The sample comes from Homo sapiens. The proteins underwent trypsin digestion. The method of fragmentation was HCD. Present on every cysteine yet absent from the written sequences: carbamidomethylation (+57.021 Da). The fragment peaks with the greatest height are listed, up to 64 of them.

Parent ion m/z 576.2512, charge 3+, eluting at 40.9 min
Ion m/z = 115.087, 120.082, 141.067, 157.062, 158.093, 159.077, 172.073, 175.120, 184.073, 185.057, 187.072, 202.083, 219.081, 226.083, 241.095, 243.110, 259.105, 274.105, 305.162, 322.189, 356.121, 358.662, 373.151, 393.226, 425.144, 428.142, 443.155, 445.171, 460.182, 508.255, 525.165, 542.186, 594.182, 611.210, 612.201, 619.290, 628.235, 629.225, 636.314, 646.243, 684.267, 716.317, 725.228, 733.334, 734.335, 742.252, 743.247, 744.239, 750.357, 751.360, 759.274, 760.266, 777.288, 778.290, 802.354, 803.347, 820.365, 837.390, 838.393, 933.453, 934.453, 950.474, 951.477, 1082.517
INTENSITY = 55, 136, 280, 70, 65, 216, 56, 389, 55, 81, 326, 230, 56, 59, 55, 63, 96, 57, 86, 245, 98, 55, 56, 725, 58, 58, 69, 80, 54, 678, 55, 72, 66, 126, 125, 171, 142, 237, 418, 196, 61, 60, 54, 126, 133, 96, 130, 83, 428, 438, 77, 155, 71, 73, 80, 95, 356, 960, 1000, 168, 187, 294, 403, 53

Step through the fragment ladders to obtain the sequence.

With a charge of 3+, the precursor at m/z 576.2512 amounts to 1725.732 Da as a neutral molecule.

y series, read from the C-terminus, starting from water plus a proton (19.018):
y1 175.120: +156.102 = R
y2 322.189: +147.069 = F
y3 393.226: +71.037 = A
y4 508.255: +115.029 = D
y5 636.314: +128.059 = Q
y6 750.357: +114.043 = N
y7 837.390: +87.033 = S
y8 950.474: +113.084 = L/I
From the end of the y ladder to the whole peptide (MH+): 776.27 = a gap (residues unknown)

b-ion ladder, read starting at the N-terminus, from a single proton (1.007):
b? 187.072: +186.065 = possibly W, or A + D, or E + G
b? 274.105: +87.033 = S
b? 445.171: +171.066 = possibly G + N
b? 646.243: +201.072 = possibly N + S
b? 777.288: +131.045 = M

Putting the steps together: (186.065 Da)S(171.066 Da)(201.072 Da)MLSNQDAFR. This is not a full sequence. Each L may be isoleucine.

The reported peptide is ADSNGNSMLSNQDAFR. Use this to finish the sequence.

186.065: AD, 186.064 by calculation
171.066: NG, 171.064 by calculation
201.072: NS, 201.075 by calculation
Total: 1725.738 Da calculated, 1725.732 Da from the precursor.

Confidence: 99%
Peak identities:
* 838.393 = y(7) isotope
* 837.390 = y(7)
* 393.226 = y(3)
* 508.255 = y(4)
* 750.357 = y(6)
* 636.314 = y(5)
* 175.120 = y(1)
* 820.365 = y(7)-NH3
* 187.072 = b(2)
* 950.474 = y(8)
* 322.189 = y(2)
* 629.225 = b(7)-NH3
* 202.083 = SN internal
* 159.077 = a(2)
* 646.243 = b(7)
* 934.453 = y(8)-NH3 isotope
* 619.290 = y(5)-NH3
* 933.453 = y(8)-NH3
* 760.266 = b(8)-NH3
* 628.235 = b(7)-H2O
* 120.082 = Imm-F
* 733.334 = y(6)-NH3
* 259.105 = SNG internal
* 305.162 = y(2)-NH3
* 445.171 = b(5)
* 759.274 = b(8)-H2O
* 542.186 = b(6)-NH3
* 777.288 = b(8)
* 158.093 = y(1)-NH3
* 243.110 = NQ internal
* 428.142 = b(5)-NH3
* 274.105 = b(3)
* 219.081 = SM internal
* 172.073 = NG internal
* 373.151 = SNGN internal
* 184.073 = SN-H2O internal
* 241.095 = SNG-H2O internal